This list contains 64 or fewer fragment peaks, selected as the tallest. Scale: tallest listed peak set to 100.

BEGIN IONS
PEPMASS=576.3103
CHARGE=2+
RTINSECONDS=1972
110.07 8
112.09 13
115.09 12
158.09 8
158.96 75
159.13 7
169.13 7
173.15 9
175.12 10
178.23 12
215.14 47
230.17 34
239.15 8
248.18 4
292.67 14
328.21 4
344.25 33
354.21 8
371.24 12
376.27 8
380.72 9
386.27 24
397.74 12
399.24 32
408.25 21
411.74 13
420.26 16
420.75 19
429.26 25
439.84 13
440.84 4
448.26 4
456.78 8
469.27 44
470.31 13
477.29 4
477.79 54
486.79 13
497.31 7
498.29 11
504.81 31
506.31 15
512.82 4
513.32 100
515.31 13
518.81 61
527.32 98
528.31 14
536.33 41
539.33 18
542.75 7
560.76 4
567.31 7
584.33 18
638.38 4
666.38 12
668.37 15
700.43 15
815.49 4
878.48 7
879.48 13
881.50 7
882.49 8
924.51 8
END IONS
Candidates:
1. (tmt)-RES(ph)VRPV - 0.99
Modifications: a TMT 6/10/11-plex tag on the N-terminus and phosphorylation on S3 | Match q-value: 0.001 | Neutral mass: 1150.606 Da
Fragment ions: 215.14 [y2]; 371.24 [y3]; 470.31 [y4]; 386.27 [b1]; 515.31 [b2]; 354.21 [y3-NH3]; 539.33 [y5-H3PO4]; 668.37 [y6-H3PO4]; 497.31 [b2-H2O]; 498.29 [b2-NH3]; 584.33 [b3-H3PO4]; 420.26 [b5-H3PO4^2+]; 527.32 [precursor-H3PO4^2+]; 567.31 [precursor-H2O^2+]; 112.09 [imm. R-NH3]; 230.17 [cleaved tag]

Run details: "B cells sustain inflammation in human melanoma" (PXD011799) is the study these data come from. organism=Homo sapiens. Recorded for this sample: material: EBV-immortalized B cells (peripheral blood and tumor-associated); extract: TiO2 phosphopeptide enrichment; fraction: 9. Cleavage enzyme: trypsin. Spectra were acquired by HCD fragmentation; the instrument was Orbitrap Fusion Lumos.